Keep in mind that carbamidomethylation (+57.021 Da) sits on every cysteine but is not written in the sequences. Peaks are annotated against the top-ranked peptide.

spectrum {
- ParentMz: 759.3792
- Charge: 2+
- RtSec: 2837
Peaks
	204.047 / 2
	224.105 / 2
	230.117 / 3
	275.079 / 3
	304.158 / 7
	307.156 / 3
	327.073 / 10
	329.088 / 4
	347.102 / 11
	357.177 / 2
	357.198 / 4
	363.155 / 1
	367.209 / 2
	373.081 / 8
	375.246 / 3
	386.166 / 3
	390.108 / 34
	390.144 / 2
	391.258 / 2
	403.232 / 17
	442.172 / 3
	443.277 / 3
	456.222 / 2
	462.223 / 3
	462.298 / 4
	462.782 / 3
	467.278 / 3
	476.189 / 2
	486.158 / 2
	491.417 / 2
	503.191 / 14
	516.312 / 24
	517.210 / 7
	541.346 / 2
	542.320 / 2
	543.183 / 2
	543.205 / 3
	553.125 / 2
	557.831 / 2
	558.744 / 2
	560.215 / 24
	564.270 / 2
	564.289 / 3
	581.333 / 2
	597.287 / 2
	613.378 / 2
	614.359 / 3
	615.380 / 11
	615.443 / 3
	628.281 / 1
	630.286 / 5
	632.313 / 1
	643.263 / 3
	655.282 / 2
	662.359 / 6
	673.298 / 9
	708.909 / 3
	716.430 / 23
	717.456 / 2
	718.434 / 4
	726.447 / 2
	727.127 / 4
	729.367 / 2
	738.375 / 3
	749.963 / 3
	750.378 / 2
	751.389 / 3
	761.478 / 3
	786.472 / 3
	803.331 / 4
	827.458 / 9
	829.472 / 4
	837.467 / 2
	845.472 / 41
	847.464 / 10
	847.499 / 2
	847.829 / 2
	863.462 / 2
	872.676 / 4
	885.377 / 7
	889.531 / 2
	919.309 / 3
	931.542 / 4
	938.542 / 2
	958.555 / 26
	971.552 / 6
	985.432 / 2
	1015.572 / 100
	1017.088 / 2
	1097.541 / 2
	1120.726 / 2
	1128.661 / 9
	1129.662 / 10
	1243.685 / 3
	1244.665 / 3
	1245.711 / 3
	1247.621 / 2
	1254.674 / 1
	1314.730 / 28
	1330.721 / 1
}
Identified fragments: {"204.047": "b_1", "275.079": "b_2", "304.158": "y_2", "357.177": "int ADLG", "390.108": "b_3", "403.232": "y_3", "503.191": "b_4", "516.312": "y_4", "560.215": "b_5", "615.380": "y_5", "655.282": "b_6-H2O", "673.298": "b_6", "716.430": "y_6", "750.378": "prec-H2O++", "827.458": "y_7-H2O", "845.472": "y_7", "885.377": "b_8-H2O", "958.555": "y_8", "1015.572": "y_9", "1097.541": "b_10-H2O", "1128.661": "y_10", "1129.662": "y_10 iso1", "1243.685": "y_11", "1314.730": "y_12"}
Peptide candidates:
1. [Carbamyl]-CADLGLETVIVER, probability 90%
Modifications: carbamylation on the N-terminus
Molecular formula: C63H108N18O23S
Error: -7.7 ppm
Matched intensity: 64%
From protein: Dihydrolipoyl dehydrogenase (lpdA, P0A9P2)
Protein positions: 25-37
Organism: Escherichia coli
Order not shown by the fragments: E12-R13

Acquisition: The study covers Saccharomyces cerevisiae and Escherichia coli str. K-12 substr. W3110. The sample: extract: newly synthesised protein eluate (amino acid-blocked streptavidin beads). Digestion: trypsin. The data come from Bruker Daltonics timsTOF series.